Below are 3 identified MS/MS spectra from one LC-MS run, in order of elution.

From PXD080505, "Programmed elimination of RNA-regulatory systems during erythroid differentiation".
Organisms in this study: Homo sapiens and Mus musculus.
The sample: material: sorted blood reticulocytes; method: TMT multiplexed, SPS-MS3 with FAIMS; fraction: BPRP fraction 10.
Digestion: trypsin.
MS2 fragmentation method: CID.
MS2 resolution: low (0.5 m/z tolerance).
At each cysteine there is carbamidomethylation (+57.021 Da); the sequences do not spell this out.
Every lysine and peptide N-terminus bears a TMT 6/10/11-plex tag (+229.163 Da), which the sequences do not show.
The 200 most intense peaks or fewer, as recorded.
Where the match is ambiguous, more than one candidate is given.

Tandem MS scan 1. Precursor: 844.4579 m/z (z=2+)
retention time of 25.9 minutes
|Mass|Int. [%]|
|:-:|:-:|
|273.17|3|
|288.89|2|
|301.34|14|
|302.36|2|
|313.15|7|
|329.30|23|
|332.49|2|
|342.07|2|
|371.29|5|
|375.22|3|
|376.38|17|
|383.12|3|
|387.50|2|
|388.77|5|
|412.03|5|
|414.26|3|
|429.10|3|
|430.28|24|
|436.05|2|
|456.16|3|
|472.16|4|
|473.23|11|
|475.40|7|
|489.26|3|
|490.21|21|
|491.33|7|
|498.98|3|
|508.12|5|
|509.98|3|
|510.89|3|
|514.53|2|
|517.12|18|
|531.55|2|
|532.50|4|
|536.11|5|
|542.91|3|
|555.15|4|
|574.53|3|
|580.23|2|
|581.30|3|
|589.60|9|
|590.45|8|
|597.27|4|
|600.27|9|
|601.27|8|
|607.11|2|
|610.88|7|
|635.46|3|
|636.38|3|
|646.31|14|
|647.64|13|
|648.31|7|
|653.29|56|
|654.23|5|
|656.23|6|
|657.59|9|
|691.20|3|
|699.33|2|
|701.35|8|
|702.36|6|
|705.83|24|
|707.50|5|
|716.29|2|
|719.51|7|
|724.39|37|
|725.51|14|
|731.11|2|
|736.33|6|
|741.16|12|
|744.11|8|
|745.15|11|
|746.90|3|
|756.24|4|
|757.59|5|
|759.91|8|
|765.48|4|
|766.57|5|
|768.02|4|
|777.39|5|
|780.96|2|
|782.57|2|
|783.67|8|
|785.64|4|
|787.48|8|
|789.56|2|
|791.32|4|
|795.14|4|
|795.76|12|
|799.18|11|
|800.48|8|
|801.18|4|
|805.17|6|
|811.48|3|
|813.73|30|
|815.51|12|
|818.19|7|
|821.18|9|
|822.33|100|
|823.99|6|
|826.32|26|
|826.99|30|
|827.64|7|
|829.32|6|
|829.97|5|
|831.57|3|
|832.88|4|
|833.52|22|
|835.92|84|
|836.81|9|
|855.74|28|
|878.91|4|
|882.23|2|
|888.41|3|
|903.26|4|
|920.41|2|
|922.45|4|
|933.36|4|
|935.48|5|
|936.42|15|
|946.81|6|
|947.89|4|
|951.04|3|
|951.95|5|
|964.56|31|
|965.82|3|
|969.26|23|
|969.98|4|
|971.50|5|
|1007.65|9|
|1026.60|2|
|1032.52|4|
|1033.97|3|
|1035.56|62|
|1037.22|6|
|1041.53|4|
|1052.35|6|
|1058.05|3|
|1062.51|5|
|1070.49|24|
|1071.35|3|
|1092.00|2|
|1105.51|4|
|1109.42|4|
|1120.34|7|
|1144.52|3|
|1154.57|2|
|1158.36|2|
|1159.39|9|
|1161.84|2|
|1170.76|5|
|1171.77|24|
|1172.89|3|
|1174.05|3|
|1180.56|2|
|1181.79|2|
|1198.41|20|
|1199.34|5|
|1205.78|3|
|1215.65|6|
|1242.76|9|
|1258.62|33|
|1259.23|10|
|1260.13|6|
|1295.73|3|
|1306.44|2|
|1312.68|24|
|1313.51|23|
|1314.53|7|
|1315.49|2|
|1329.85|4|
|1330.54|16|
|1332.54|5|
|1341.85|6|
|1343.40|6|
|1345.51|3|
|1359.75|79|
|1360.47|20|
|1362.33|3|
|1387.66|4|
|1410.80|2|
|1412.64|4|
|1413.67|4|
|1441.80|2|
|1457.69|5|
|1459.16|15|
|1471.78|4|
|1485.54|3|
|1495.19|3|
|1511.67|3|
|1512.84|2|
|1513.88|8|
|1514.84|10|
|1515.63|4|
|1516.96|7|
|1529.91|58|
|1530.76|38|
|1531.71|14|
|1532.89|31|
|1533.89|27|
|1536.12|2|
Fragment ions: y_1 = 376.38 | y_2 = 490.21 | y_3 = 653.29 | y_4 = 724.39 | y_7 = 1070.49 | y_8 = 1171.77 | y_9 = 1258.62 | y_10 = 1359.75 | b_1 = 329.30 | b_2 = 430.28 | b_5 = 719.51 | b_6 = 833.52 | b_7 = 964.56 | b_8 = 1035.56 | b_10 = 1312.68 | y_2-NH3 = 473.23 | y_8-NH3 = 1154.57 | b_6-H2O = 815.51 | a_1 = 301.34 | precursor-H2O++ = 835.92 | y_2 isotope = 491.33 | y_3 isotope = 654.23 | y_4 isotope = 725.51 | y_7 isotope = 1071.35 | y_8 isotope = 1172.89 | b_10 isotope = 1313.51
Sequence: VTSTTNMAYNK
Estimated confidence: very strong
Lower-ranked matches: none
Cleavages seen: 10 of 10

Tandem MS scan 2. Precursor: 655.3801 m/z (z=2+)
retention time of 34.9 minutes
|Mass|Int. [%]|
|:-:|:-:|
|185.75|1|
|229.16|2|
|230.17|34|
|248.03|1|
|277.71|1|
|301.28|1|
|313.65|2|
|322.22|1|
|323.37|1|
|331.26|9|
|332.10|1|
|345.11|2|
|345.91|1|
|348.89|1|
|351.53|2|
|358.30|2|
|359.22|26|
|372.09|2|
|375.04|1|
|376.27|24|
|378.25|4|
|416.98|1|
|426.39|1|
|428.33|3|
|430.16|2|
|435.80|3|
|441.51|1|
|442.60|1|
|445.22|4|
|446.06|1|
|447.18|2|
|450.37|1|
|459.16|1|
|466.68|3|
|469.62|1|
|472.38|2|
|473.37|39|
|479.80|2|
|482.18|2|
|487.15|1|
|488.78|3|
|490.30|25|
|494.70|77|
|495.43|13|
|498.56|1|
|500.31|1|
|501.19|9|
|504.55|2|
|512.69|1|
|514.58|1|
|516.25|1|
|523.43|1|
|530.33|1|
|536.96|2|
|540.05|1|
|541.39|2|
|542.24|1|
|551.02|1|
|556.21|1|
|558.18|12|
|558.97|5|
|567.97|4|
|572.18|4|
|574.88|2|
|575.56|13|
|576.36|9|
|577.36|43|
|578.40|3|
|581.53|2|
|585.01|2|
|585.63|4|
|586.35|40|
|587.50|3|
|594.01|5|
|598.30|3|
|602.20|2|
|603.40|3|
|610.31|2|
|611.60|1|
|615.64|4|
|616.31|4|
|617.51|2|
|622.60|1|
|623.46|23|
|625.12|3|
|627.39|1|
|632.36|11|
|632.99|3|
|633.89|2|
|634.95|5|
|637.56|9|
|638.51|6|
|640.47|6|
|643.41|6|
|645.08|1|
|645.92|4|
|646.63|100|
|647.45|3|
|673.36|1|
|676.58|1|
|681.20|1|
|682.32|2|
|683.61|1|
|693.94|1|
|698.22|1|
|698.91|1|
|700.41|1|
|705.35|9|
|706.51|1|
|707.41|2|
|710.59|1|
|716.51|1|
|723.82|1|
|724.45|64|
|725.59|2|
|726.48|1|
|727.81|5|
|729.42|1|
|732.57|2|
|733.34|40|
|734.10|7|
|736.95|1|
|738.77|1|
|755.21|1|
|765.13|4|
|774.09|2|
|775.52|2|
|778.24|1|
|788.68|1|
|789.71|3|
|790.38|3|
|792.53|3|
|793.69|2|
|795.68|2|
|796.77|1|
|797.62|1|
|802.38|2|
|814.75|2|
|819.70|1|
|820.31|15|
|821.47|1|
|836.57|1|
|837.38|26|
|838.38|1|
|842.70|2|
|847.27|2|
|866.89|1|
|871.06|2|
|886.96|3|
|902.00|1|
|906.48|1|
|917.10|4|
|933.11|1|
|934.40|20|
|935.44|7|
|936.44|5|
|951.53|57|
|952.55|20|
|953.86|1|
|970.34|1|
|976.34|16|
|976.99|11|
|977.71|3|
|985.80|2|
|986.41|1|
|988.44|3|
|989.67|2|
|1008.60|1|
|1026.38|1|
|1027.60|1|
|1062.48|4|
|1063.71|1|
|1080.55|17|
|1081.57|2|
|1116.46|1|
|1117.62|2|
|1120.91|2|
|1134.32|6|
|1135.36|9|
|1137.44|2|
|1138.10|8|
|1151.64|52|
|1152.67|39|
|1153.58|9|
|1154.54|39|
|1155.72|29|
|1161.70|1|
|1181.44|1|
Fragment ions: y_1 = 376.27 | y_2 = 490.30 | y_3 = 577.36 | y_4 = 724.45 | y_5 = 837.38 | y_6 = 951.53 | b_1 = 359.22 | b_2 = 473.37 | b_3 = 586.35 | b_4 = 733.34 | b_5 = 820.31 | b_6 = 934.40 | y_2-H2O = 472.38 | b_5-H2O = 802.38 | a_1 = 331.26 | a_2 = 445.22 | precursor-H2O++ = 646.63 | y_3 isotope = 578.40 | b_3 isotope = 587.50 | y_4 isotope = 725.59 | b_5 isotope = 821.47 | y_5 isotope = 838.38 | b_6 isotope = 935.44 | y_6 isotope = 952.55
Sequence: ENLFSNK
Estimated confidence: strong
Lower-ranked matches: none
Cleavages seen: 6 of 6

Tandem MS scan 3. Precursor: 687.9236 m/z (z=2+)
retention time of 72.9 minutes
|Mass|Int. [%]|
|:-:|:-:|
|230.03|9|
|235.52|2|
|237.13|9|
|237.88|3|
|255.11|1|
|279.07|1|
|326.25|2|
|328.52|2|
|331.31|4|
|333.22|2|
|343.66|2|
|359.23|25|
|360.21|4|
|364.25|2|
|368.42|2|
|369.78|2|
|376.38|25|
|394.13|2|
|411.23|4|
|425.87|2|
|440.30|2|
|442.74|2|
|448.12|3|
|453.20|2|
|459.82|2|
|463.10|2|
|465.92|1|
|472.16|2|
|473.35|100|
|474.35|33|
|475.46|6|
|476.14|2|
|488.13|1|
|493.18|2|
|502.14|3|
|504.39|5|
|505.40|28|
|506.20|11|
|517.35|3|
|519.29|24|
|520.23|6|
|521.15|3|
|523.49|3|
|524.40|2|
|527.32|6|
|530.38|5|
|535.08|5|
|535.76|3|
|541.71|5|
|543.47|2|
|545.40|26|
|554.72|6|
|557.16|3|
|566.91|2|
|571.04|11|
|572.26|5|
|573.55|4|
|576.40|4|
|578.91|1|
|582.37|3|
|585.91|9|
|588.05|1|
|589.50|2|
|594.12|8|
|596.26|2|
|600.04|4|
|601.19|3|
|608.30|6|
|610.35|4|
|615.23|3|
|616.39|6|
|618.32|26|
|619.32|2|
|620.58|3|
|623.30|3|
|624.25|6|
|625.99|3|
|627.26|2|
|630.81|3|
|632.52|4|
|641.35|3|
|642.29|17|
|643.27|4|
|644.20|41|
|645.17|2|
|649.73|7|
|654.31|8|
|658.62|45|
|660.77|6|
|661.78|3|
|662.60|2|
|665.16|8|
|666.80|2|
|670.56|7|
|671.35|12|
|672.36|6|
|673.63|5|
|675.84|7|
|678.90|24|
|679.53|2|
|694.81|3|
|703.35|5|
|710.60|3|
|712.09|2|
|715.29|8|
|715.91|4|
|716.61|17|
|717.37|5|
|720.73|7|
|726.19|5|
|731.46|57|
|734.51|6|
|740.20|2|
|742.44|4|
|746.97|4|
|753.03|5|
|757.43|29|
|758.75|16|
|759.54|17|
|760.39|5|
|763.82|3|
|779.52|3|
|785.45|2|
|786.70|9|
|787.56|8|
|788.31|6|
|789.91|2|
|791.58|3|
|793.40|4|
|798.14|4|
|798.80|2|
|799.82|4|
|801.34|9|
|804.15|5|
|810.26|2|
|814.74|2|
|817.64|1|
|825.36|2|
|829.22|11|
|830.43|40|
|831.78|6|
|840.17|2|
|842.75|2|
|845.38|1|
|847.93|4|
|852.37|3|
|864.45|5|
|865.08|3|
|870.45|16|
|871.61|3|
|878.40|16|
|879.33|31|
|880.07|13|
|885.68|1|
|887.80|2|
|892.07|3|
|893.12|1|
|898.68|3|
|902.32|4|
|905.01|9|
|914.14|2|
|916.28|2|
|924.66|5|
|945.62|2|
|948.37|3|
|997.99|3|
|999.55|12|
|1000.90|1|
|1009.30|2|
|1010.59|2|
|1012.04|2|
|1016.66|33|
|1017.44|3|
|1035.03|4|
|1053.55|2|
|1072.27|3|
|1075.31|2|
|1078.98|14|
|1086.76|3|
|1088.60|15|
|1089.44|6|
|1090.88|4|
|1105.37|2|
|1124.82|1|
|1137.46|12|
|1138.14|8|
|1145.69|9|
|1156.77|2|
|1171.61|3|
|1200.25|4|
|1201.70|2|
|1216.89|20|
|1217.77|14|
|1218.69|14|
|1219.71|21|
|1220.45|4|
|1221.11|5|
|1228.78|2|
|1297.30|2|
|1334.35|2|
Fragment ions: y_1 = 376.38 | y_2 = 505.40 | y_3 = 618.32 | y_4 = 731.46 | y_5 = 830.43 | y_6 = 1016.66 | b_1 = 359.23 | b_2 = 545.40 | b_3 = 644.20 | b_4 = 757.43 | b_5 = 870.45 | b_6 = 999.55 | b_2-H2O = 527.32 | a_2 = 517.35 | a_3 = 616.39 | precursor-H2O++ = 678.90 | b_1 isotope = 360.21 | y_3 isotope = 619.32 | b_3 isotope = 645.17 | b_5 isotope = 871.61
Sequence: EWVLLEK
Estimated confidence: very strong
Lower-ranked matches: none
Cleavages seen: 6 of 6